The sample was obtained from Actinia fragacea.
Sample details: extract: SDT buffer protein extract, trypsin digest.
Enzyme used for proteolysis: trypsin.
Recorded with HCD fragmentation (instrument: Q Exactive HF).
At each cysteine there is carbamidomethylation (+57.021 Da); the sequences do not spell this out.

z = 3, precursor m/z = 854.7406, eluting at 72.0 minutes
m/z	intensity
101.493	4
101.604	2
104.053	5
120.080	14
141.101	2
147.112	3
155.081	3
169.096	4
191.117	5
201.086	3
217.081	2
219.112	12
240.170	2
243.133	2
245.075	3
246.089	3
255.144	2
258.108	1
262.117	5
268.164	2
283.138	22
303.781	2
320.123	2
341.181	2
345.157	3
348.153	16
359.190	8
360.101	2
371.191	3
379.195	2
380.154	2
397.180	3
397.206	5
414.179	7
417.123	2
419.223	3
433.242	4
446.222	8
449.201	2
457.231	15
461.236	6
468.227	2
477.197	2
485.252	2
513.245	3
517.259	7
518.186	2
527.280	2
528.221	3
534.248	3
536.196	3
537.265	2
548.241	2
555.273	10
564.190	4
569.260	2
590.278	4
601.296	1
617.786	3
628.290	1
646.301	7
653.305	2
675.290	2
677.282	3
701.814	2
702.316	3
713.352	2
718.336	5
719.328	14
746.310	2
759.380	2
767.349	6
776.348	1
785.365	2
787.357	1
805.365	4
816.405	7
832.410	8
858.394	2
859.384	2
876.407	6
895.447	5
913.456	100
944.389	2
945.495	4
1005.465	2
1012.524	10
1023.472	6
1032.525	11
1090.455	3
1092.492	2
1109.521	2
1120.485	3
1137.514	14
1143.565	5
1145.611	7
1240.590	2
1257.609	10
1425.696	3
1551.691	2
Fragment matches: {"913.456": "y9", "283.138": "int(NPA)", "348.153": "b3", "457.231": "y9++", "120.080": "imm F", "1137.514": "b10", "219.112": "b2", "555.273": "int(PGIEAS)", "1012.524": "y10", "1257.609": "y12", "359.190": "y3", "446.222": "y4", "646.301": "y6", "816.405": "y8", "414.179": "int(PANM)", "517.259": "y5", "876.407": "b8", "1023.472": "b9", "461.236": "b4", "262.117": "int(FN)", "1143.565": "y11", "718.336": "b6", "397.206": "int(PGIE)", "191.117": "a2", "104.053": "imm M", "895.447": "y9-H2O", "590.278": "b5", "169.096": "int(PA)", "805.365": "b7", "433.242": "a4", "155.081": "int(PG)", "147.112": "y1", "246.089": "int(NM)", "1120.485": "b10-NH3", "397.180": "int(NPAN)", "513.245": "int(PANMV)", "345.157": "int(NMV)", "371.191": "y7-H2O++", "1425.696": "y14", "201.086": "int(AE)", "858.394": "b8-H2O", "243.133": "int(EI)", "141.101": "int(PA-CO)", "268.164": "int(PGI)", "759.380": "y7", "859.384": "b8-NH3", "1109.521": "a10", "713.352": "y14++", "1005.465": "b9-H2O", "341.181": "y3-H2O", "1240.590": "y12-NH3", "787.357": "b7-H2O", "258.108": "int(EQ)", "628.290": "y6-H2O"}
Top candidate: FAEIEQSAFNPANMVPGIEASPDK
Reliability: 99%
Next best: none
Modifications: none
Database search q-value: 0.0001
Cleavage: one end was not made by the enzyme